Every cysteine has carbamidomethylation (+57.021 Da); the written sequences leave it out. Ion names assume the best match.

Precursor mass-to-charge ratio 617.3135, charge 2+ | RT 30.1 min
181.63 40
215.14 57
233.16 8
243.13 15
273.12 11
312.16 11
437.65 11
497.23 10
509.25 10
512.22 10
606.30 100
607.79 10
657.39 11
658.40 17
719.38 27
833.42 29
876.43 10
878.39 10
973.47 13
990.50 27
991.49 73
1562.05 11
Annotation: 509.25 y4; 606.30 y5 +P; 719.38 y6 +L; 833.42 y7 +N; 991.49 y9 +SA; 243.13 b2 +EI; 973.47 y9-H2O; 312.16 b3-H2O; 497.23 b5-H2O; 215.14 a2; 273.12 int SAN
Top hit: EISANLPNYGR, 99%
Theoretical neutral mass: 1232.6149 Da | Error: -2.0 ppm | Share of listed intensity explained: 69% | Protein: Beta-glucan synthesis-associated protein KRE6 (KRE6, P32486) | Protein positions: 410-420 | Observed mass: 1232.612 Da | Residues whose order the peaks leave open: E1-I2, S3-A4, N8-R11

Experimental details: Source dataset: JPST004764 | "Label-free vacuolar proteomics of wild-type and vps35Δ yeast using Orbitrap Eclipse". This one is from Saccharomyces cerevisiae. Sample details: strain: BY4741; material: isolated vacuoles; genotype: wild type; time: stationary phase. Proteolysis was carried out with trypsin. The mass spectrometer used was Orbitrap Eclipse, with HCD as the fragmentation method.